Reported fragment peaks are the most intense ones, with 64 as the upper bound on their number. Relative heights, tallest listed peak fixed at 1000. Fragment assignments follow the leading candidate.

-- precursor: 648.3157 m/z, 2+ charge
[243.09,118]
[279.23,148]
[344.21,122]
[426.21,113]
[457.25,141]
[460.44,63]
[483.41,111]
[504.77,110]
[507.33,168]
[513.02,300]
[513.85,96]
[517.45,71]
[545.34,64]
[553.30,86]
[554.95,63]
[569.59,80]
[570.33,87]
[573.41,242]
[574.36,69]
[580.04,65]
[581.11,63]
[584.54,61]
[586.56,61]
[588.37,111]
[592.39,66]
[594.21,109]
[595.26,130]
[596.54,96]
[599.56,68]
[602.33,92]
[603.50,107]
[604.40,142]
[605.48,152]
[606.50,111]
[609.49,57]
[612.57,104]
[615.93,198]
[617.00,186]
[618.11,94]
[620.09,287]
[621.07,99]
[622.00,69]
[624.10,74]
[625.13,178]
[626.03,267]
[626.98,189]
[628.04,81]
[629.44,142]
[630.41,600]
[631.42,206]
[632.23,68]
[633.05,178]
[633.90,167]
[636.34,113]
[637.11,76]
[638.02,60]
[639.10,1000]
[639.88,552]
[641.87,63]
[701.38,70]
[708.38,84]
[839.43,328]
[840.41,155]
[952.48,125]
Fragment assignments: 595.26 is y5, 708.38 is y6, 839.43 is y7, 952.48 is y8, 344.21 is b3, 457.25 is b4, 588.37 is b5, 701.38 is b6, 570.33 is b5-H2O, 639.10 is parent-H2O++, 840.41 is y7 iso1
Top candidate: DDLIMLDFGEK
Reliability: 0.90
Alternative assignments: none
Mods: none; Elemental formula: C57H90N12O20S; Theoretical neutral mass: 1294.6115 Da; Backbone bonds with an ion: 4 of 10; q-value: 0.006; Order taken from the database: D1-L3, D7-K11

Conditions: Sample conditions: run type: standard; material: synthetic tryptic peptide pool. The mass spectrometer used was Orbitrap Fusion ETD, with CID as the fragmentation method. Expect fragment mass errors of up to 0.5 m/z. No biological sample was used; the peptides were synthesised.